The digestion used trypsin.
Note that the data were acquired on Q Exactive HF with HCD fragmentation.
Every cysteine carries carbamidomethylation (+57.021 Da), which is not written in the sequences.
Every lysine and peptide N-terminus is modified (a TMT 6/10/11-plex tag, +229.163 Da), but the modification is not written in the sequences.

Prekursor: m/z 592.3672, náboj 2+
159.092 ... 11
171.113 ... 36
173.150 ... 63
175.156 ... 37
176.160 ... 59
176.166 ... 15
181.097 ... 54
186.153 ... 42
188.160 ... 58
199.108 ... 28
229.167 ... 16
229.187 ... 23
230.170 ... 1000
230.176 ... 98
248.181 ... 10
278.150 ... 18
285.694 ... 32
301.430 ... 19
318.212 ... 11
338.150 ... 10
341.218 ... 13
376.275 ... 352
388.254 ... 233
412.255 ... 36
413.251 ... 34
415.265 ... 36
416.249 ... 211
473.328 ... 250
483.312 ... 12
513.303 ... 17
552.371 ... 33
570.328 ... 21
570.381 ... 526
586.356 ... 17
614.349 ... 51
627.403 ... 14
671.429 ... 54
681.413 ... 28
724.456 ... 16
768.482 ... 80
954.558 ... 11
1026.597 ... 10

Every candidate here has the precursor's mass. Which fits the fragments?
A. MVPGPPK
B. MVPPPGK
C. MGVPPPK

Option A. Matched b and y ions: 6 for A, 3 for B and 4 for C.

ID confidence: 0.98
Ion assignments: {"230.170": "intact tag", "376.275": "y1", "473.328": "y2", "552.371": "y3-H2O", "570.381": "y3", "586.356": "a4", "614.349": "b4", "627.403": "y4", "724.456": "y5"}